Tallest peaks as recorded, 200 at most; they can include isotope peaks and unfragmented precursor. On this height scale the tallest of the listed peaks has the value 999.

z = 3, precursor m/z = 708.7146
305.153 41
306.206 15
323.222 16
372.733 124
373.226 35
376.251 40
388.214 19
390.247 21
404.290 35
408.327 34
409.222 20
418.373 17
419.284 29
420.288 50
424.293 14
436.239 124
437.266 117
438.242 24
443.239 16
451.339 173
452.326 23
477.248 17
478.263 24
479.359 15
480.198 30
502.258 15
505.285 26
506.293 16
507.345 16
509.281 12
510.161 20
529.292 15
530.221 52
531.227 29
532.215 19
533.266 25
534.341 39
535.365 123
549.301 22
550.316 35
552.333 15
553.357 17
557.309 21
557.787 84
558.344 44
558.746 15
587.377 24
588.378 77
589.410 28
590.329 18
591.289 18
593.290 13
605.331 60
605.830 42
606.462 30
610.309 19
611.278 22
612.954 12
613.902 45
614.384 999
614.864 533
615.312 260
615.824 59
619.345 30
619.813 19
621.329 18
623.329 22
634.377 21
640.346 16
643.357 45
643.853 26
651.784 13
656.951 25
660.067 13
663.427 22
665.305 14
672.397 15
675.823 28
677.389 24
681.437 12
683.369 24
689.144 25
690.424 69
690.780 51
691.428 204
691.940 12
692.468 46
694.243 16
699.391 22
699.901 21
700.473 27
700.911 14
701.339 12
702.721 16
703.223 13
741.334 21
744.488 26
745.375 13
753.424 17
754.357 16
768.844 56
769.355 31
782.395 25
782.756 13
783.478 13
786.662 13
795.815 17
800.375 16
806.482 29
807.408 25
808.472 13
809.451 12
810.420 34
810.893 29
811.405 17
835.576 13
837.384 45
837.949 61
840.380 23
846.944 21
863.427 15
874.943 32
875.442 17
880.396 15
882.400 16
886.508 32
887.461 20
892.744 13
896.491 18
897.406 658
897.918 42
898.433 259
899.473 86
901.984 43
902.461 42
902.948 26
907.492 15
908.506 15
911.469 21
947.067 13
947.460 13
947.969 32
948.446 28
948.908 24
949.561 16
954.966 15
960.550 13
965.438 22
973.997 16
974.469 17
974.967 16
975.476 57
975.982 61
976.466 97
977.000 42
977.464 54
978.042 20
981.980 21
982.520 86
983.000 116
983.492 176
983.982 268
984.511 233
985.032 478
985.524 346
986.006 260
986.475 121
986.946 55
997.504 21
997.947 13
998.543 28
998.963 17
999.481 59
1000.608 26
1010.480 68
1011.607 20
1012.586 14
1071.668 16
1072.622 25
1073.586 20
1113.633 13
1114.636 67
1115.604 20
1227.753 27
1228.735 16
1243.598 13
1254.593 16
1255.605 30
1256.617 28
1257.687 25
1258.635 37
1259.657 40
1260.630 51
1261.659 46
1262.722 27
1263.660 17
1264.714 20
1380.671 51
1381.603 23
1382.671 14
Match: (+304.21)-AENYDIPSADRHK(+304.21), 0.99
PTMs: a TMTpro tag on the N-terminus and a TMTpro tag on K13 | Formula: C80[13C]14H148N22[15N]4O29 | Calculated monoisotopic mass: 2123.1257 Da | Precursor error: -1.7 ppm | Intensity explained: 25% | Bond coverage: 10 of 12 | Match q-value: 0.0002 | Neutral mass: 2123.122 Da | Order not fixed by the main ion series: S8-D10
What each peak is:
| m/z | ion |
|---|---|
| 372.73 | y3^2+ |
| 376.25 | b1 |
| 505.29 | b2 |
| 506.29 | b2 M+1 |
| 509.28 | y6^2+ |
| 549.30 | y7-17^2+ |
| 588.38 | y2 |
| 605.33 | y8-18^2+ |
| 605.83 | y8-18^2+ M+1 |
| 614.38 | y8^2+ |
| 619.35 | b3 |
| 702.72 | parent-18^3+ |
| 744.49 | y3 |
| 753.42 | y10^2+ |
| 782.40 | b4 |
| 810.42 | y11^2+ |
| 837.38 | b12^2+ |
| 874.94 | y12^2+ |
| 875.44 | y12^2+ M+1 |
| 880.40 | b5-17 |
| 897.41 | b5 |
| 982.52 | a6 |
| 1010.48 | b6 |
| 1114.64 | y7 |
| 1227.75 | y8 |
| 1380.67 | b10 |

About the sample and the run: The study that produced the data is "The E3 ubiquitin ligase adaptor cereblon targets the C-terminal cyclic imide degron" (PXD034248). Organism(s): Homo sapiens. The study asks whether C-terminal cyclic imides, formed by cyclization of glutamine or asparagine, act as degrons recognized by the thalidomide-binding domain of cereblon (CRBN). Proteomics covered immunoprecipitated proteins (TMT-labelled), a recombinant protein analysed by full scan, and ubiquitylation site identification. Digestion enzyme: trypsin. Fragmentation was done with CID.